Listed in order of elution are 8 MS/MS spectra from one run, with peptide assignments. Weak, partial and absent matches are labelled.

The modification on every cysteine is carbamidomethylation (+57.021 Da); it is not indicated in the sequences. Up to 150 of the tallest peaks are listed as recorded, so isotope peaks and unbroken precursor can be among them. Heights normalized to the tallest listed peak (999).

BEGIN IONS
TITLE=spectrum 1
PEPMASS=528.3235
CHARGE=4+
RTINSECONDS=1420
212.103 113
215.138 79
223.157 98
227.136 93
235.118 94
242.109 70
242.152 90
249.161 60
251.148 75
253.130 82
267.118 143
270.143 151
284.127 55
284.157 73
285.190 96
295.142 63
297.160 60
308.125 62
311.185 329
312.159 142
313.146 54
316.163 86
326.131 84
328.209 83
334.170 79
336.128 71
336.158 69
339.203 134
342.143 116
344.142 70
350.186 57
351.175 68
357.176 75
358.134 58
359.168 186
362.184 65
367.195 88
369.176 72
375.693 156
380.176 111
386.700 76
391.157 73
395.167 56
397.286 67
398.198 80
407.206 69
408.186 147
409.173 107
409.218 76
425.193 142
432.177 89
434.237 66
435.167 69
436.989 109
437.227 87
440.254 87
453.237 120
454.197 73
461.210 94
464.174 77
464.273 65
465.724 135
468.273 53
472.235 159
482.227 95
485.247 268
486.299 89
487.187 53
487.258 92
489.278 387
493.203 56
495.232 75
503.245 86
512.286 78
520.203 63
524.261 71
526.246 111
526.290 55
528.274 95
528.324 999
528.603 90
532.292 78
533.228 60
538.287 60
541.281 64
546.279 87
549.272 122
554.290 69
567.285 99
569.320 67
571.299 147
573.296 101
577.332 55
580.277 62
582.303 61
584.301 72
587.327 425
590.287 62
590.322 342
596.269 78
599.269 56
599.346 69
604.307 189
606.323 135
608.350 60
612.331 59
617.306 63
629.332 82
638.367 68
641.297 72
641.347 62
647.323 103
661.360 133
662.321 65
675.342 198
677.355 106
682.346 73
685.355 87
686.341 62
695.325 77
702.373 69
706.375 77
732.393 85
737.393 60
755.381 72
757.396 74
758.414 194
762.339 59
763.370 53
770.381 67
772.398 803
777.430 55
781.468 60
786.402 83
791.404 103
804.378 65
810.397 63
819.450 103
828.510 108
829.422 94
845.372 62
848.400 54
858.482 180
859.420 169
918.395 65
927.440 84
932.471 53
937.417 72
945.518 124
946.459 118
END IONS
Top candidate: no reliable match

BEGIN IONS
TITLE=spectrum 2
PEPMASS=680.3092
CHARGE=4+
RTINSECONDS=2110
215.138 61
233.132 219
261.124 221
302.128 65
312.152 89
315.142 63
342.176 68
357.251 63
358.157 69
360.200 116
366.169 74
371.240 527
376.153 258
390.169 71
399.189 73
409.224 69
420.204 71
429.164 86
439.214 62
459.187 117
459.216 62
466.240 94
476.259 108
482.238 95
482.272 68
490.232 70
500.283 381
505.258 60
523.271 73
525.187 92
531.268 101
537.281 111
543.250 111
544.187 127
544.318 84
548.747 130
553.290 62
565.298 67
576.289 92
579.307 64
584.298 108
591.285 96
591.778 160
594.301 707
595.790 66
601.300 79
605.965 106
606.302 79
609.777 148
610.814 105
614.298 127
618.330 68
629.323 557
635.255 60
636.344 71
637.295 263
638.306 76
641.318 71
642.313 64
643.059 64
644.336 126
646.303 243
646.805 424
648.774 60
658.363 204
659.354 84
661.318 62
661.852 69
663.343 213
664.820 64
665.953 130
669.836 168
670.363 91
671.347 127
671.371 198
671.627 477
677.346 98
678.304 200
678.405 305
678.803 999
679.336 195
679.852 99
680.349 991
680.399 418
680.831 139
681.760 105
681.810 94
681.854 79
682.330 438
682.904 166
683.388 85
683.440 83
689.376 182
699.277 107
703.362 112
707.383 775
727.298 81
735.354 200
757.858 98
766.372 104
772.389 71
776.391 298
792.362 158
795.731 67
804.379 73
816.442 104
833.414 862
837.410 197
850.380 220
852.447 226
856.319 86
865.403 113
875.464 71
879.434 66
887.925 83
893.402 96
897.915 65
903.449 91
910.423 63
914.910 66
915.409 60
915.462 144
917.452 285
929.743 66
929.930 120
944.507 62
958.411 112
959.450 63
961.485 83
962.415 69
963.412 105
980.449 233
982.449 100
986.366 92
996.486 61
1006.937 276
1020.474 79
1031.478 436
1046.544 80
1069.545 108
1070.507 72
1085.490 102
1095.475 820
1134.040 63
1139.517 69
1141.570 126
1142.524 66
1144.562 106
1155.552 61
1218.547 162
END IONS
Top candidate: unassigned

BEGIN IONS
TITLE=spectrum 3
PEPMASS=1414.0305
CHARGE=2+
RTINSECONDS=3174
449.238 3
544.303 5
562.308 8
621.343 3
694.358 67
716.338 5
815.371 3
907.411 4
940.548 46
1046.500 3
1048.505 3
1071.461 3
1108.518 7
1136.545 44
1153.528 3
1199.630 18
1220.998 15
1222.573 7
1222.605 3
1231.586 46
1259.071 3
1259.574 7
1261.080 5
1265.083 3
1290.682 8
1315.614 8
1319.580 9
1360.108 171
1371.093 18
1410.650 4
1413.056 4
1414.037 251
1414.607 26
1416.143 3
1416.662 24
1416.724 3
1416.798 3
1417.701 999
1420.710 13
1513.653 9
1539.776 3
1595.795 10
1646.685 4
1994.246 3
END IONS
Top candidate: not identified

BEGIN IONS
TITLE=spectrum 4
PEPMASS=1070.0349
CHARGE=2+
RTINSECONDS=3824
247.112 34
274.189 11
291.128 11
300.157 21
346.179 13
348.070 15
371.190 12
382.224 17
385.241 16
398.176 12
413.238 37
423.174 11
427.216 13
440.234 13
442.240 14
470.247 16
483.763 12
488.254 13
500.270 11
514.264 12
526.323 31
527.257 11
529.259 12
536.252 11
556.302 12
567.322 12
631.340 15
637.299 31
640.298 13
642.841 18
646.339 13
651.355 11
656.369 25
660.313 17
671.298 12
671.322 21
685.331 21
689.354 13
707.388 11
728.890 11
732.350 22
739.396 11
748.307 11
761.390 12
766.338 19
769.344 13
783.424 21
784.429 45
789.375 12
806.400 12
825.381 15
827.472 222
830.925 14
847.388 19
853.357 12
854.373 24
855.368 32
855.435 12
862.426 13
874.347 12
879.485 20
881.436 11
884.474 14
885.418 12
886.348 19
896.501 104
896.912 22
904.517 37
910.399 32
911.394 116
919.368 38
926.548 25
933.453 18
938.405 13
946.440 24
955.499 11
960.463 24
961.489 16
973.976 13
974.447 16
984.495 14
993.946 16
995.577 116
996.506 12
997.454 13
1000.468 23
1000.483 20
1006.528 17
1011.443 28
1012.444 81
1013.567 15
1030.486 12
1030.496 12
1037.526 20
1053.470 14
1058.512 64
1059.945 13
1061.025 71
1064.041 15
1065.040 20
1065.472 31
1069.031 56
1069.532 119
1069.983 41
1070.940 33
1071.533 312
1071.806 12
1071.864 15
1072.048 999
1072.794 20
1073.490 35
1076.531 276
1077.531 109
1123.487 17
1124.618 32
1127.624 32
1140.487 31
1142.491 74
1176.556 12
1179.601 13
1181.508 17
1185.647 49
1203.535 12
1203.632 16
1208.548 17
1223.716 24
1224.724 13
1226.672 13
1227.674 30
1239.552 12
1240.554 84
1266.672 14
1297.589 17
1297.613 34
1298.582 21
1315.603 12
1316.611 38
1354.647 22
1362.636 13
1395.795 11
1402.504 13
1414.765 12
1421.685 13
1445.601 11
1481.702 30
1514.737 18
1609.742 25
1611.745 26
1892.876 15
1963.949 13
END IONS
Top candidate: no confident match

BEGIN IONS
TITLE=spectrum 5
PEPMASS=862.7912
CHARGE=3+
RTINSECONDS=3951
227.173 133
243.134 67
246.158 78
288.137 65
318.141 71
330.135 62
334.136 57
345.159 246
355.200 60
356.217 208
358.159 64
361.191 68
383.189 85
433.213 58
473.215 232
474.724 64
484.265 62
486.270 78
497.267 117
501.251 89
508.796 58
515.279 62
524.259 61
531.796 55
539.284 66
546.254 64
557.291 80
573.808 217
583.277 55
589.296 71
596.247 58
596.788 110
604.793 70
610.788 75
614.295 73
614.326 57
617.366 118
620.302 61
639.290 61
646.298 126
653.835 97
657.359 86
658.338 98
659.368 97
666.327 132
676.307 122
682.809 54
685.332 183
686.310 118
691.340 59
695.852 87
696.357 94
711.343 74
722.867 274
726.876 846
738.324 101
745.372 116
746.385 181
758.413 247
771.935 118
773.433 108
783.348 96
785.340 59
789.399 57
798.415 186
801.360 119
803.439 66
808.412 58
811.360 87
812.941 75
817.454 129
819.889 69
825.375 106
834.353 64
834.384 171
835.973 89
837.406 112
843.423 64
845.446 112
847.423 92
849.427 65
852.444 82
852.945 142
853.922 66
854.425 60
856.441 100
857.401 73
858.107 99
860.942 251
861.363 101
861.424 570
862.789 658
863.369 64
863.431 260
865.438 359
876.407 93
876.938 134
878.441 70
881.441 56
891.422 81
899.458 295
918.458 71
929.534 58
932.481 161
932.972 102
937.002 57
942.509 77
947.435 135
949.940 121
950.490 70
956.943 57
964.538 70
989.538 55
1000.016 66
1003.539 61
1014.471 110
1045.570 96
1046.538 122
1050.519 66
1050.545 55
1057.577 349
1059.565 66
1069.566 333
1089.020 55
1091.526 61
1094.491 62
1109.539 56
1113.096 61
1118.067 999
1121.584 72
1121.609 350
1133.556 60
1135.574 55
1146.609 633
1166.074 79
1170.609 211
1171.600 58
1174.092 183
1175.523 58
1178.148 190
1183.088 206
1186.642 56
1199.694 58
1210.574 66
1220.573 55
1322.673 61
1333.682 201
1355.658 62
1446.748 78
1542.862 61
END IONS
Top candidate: unidentified

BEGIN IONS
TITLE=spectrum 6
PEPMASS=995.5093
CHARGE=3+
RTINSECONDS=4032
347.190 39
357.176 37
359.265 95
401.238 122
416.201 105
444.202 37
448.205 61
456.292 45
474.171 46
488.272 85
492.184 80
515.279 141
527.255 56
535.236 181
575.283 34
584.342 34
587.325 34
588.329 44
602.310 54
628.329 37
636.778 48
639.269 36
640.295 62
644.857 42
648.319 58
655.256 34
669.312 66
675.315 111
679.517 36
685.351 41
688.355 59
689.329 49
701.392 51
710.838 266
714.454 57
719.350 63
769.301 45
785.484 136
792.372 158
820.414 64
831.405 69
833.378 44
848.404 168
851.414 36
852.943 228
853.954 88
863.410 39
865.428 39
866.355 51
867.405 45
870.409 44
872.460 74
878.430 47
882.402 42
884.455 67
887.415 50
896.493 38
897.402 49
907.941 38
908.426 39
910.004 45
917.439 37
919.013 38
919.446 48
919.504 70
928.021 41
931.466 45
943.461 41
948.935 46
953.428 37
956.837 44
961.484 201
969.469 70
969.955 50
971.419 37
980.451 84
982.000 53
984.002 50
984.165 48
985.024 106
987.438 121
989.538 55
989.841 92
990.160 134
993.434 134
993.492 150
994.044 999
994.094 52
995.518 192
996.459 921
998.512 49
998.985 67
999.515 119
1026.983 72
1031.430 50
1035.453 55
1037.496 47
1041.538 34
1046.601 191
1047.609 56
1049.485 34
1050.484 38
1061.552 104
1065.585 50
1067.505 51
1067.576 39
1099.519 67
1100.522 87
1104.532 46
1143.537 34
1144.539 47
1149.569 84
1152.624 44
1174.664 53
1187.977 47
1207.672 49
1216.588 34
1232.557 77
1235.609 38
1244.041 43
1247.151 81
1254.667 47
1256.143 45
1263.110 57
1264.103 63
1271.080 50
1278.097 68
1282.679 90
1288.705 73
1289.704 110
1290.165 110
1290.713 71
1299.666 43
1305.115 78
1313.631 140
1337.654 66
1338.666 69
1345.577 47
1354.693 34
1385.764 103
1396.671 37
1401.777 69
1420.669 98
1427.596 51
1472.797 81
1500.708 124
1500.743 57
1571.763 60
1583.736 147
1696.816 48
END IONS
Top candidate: no confident match

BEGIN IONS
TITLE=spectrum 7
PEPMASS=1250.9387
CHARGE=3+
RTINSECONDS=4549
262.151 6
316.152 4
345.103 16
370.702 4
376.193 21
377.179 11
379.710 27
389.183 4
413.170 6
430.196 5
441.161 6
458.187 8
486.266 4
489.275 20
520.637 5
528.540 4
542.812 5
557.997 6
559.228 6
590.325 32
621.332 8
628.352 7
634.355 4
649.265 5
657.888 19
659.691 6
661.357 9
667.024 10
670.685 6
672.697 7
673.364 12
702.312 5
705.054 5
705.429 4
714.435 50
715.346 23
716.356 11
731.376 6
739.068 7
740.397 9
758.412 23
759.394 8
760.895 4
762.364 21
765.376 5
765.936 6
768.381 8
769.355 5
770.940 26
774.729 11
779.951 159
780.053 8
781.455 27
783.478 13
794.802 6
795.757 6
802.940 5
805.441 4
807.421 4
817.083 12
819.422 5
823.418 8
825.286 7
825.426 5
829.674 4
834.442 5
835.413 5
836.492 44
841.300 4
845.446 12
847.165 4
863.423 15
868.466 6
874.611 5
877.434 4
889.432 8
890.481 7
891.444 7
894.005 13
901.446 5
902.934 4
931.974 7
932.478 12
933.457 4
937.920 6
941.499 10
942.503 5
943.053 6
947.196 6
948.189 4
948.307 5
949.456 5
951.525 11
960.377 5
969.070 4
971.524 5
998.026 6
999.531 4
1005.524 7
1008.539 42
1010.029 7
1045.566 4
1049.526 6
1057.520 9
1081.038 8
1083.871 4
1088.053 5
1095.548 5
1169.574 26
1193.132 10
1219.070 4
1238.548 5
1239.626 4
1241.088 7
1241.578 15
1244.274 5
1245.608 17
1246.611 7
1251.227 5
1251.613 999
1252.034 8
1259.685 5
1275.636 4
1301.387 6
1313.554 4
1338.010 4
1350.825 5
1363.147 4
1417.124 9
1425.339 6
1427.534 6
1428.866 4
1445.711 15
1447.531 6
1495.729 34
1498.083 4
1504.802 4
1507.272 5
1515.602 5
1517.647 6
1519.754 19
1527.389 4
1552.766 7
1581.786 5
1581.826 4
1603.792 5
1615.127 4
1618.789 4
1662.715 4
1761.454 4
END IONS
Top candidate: no confident match

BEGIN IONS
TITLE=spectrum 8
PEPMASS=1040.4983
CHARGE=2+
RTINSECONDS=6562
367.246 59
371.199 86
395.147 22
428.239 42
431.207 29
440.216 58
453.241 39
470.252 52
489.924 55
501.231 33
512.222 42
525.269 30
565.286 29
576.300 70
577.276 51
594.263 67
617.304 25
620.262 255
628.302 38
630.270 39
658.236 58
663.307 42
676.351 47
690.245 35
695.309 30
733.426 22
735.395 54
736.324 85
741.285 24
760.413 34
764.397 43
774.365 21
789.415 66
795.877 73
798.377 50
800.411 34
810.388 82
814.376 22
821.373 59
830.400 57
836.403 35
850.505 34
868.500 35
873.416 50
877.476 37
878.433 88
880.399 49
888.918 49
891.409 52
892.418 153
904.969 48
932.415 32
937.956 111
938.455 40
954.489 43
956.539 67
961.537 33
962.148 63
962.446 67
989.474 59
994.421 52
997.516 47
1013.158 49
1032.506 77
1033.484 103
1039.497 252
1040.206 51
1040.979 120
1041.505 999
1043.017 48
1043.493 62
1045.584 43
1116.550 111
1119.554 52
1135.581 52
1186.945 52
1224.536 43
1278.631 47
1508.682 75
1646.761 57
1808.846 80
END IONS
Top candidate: unassigned

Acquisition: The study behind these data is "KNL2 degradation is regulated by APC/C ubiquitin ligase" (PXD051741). Sample: Arabidopsis thaliana. Sample conditions: extract: IgG bead affinity purification, in-gel tryptic digest. Digestion was done with trypsin. Instrument | maXis.